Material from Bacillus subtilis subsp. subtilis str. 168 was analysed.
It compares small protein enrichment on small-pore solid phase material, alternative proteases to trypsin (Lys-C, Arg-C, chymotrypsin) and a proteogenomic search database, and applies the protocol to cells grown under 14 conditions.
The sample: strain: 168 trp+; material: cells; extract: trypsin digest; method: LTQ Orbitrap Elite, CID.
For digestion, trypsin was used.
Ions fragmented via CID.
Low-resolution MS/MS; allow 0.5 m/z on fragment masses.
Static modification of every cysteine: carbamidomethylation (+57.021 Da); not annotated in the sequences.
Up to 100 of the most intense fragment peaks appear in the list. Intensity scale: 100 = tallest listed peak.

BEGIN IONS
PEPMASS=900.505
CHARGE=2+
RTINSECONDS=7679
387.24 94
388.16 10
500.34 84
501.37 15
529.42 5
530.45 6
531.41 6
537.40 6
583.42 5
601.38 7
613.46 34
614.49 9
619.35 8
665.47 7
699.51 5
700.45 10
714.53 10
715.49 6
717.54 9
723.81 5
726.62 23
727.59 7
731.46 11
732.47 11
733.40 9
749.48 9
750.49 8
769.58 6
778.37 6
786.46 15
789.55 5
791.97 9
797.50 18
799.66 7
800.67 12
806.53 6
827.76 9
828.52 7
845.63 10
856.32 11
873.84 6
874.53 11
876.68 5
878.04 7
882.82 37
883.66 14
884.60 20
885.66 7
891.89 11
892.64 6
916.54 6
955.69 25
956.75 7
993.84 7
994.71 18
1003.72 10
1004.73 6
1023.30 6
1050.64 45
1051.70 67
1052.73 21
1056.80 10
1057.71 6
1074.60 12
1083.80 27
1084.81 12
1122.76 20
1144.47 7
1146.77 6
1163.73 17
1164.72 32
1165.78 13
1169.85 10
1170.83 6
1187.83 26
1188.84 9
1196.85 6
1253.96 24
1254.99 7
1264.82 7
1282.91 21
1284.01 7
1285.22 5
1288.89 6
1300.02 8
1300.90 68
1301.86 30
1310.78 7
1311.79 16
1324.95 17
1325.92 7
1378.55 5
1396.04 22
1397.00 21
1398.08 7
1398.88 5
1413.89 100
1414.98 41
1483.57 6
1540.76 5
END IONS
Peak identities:
y3: 387.24
y4: 500.34
y5: 613.46
y6: 726.62
y7: 797.50
y8: 884.60
y9: 955.69
y10: 1083.80
y11: 1196.85
y12: 1253.96
y13: 1324.95
b7: 717.54
b8: 845.63
b9: 916.54
b10: 1003.72
b11: 1074.60
b12: 1187.83
b13: 1300.90
b14: 1413.89
b5-H2O: 529.42
b5-NH3: 530.45
b7-H2O: 699.51
b7-NH3: 700.45
b11-H2O: 1056.80
b12-H2O: 1169.85
b13-H2O: 1282.91
b14-H2O: 1396.04
prec-H2O++: 891.89
y3 13C: 388.16
y4 13C: 501.37
y5 13C: 614.49
y6 13C: 727.59
y8 13C: 885.66
y9 13C: 956.75
b10 13C: 1004.73
y10 13C: 1084.81
b12 13C: 1188.84
y12 13C: 1254.99
b13-H2O 13C: 1284.01
b13 13C: 1301.86
y13 13C: 1325.92
b14-H2O 13C: 1397.00
b14 13C: 1414.98
Match: TFNIAGLQASAIIIPDR (high, 99%)
Chemical formula: C81H134N22O24
Theoretical neutral mass: 1798.9941 Da
Bond coverage: 11 of 16
Species: Bacillus subtilis
Order not shown by the fragments: T1-I4, P15-R17